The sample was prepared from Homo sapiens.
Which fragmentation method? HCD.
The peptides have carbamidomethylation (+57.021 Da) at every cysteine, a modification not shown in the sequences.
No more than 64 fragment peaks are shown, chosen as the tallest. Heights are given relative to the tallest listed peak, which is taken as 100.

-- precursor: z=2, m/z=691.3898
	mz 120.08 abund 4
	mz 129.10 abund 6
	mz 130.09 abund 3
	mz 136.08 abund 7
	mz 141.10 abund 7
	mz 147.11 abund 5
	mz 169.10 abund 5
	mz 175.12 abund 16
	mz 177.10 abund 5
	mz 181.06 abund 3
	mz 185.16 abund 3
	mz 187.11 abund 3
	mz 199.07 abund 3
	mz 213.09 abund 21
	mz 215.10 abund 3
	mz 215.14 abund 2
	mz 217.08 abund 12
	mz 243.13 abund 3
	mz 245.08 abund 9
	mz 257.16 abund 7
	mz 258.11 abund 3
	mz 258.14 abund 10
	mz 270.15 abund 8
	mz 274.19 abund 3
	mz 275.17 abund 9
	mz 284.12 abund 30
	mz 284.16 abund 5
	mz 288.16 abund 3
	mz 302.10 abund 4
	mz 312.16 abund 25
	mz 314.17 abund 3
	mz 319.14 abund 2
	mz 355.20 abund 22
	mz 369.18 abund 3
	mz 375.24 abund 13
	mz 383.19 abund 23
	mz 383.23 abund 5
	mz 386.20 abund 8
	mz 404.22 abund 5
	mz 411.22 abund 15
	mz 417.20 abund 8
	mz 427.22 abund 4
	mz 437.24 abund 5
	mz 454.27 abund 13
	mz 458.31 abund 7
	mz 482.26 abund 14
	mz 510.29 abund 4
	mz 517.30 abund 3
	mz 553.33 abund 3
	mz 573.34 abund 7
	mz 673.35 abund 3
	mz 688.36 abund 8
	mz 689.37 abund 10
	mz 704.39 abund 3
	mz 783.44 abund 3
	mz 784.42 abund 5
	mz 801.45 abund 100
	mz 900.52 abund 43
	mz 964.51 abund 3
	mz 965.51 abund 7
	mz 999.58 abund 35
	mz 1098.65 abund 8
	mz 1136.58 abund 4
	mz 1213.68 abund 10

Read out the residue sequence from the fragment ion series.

Precursor m/z 691.3898, charge 2+, neutral mass 1380.765 Da.

Reading from the C-terminal end, the y series starts at water plus a proton (19.018):
y1 175.12: +156.10 = R
y2 274.19: +99.07 = V
y3 375.24: +101.05 = T
y? 704.39: +329.15 = an unassigned stretch
y? 801.45: +97.06 = P
y? 900.52: +99.07 = V
y? 999.58: +99.06 = V
y? 1098.65: +99.07 = V
y? 1213.68: +115.03 = D
The gap from the last y ion to the whole peptide (MH+) is 168.09, which corresponds to maybe A + P; order not shown

The b ladder begins at 1.007 (a proton) and is read from the N-terminus:
b2 169.10: +168.09 = maybe A + P; order not shown
b3 284.12: +115.02 = D
b4 383.19: +99.07 = V
b5 482.26: +99.07 = V

Partial sequence: <gap 168.09>DVVVP<gap 329.15>TVR.

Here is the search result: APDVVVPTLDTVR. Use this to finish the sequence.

Gap 168.09 -> AP (168.090)
Gap 329.15 -> TLD (329.159)
Calculated mass 1380.761 Da; observed 1380.765 Da.

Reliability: 99%
Explained peaks:
mz,ion
141.10,a2
169.10,b2
175.12,y1
187.11,int. DV-28
199.07,int. DT-18
213.09,int. PD
215.10,int. DV
215.14,int. TL
217.08,int. DT
257.16,y2-17
274.19,y2
284.12,b3
312.16,int. PDV
314.17,int. DVV
355.20,a4
375.24,y3
383.19,b4
411.22,int. PDVV
427.22,int. PTLD
454.27,a5
482.26,b5
510.29,int. PDVVV
704.39,y6
783.44,y7-18
784.42,y7-17
801.45,y7
900.52,y8
999.58,y9
1098.65,y10
1213.68,y11